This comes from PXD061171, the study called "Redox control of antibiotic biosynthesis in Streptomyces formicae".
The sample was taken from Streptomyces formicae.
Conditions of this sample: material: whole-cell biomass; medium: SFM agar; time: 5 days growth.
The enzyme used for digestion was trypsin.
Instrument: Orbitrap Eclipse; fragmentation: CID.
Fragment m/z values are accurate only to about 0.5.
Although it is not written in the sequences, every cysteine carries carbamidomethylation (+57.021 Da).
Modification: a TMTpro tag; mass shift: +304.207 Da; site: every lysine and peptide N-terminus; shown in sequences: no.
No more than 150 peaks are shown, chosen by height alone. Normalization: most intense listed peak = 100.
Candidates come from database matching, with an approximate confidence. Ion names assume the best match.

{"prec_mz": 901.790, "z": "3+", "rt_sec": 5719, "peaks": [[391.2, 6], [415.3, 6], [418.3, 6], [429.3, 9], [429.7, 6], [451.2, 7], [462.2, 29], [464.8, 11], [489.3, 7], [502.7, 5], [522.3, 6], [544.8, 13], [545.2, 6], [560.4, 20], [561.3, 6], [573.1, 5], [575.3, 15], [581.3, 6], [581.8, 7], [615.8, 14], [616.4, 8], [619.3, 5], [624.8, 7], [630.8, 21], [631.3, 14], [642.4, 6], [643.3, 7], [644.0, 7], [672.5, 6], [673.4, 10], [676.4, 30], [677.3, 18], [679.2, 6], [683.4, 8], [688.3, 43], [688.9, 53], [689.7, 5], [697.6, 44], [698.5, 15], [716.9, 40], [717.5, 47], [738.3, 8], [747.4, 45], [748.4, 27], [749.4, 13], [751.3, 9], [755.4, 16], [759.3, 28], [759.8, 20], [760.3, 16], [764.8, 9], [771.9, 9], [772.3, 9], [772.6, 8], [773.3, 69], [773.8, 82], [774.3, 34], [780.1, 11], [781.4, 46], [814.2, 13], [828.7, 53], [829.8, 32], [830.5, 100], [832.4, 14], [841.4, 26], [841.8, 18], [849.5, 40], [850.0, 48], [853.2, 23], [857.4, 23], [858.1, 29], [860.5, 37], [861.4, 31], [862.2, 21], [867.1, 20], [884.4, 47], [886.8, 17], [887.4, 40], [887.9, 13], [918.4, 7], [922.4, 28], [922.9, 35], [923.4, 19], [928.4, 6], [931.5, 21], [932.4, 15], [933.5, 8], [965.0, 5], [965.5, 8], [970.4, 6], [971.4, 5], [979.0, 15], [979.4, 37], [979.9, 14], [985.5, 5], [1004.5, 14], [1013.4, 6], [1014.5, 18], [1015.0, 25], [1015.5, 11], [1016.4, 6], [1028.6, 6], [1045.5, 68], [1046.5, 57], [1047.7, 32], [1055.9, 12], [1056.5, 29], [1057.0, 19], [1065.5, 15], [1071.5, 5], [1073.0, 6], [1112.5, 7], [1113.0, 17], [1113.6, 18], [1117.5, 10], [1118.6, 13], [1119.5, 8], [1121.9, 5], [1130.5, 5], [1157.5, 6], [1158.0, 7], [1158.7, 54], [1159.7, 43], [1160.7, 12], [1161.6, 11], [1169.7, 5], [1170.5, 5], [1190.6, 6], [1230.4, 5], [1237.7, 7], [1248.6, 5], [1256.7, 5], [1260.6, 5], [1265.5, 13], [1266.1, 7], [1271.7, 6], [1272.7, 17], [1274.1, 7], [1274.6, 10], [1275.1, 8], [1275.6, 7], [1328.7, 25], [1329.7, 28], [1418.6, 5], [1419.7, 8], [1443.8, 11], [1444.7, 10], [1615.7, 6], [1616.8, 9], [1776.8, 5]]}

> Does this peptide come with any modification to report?
Modifications to report: none.

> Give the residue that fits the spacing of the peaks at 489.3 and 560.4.
The residue mass of alanine (A) is 71.0, which matches the gap of 71.1.

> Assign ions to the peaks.
- y3+ +TDR, 391.2
- y4+ +A, 462.2
- y5+ +I, 575.3
- y6+ +T, 676.4
- y7+ +A, 747.4
- y8+ +L, 860.5
- y9+ +A, 931.5
- y10+ +N, 1045.5
- y11+ +I, 1158.7
- y12+ +L, 1271.7
- y13+ +G, 1328.7
- y14+ +D, 1443.8
- y15++ +D, 780.1
- b1+ +L, 418.3
- b2+ +A, 489.3
- b3+ +A, 560.4
- b4+ +H, 697.6
- b5+ +C, 857.4
- b5++, 429.3
- b6+ +A, 928.4
- b6++, 464.8
- b7++ +C, 544.8
- b9+ +GD, 1260.6
- b9++, 630.8
- b10++ +D, 688.3
- b11++ +G, 716.9
- b12++ +L, 773.8
- b14++ +IN, 887.4
- b15++ +A, 922.9
- b16++ +L, 979.4
- b17++ +A, 1014.5
- b22++, 1265.5
- y10-NH3+, 1028.6
- b3+ isotope, 561.3
- b4+ isotope, 698.5
- y7+ isotope, 748.4
- y9+ isotope, 932.4
- y10+ isotope, 1046.5
- y11+ isotope, 1159.7
- y14+ isotope, 1444.7

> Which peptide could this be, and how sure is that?
LAAHCACGDDGLINALATIATDR
Probability correct: 99%
Other candidates: none

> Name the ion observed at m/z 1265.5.
The m/z 1265.5 peak is b22++, meaning the first 22 residues (LAAHCACGDDGLINALATIATD), charge 2+.

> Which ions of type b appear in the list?
b1, b2, b3, b4, b5, b6, b7, b9, b10, b11, b12, b14, b15, b16, b17 and b22.

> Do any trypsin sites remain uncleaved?
No missed cleavages.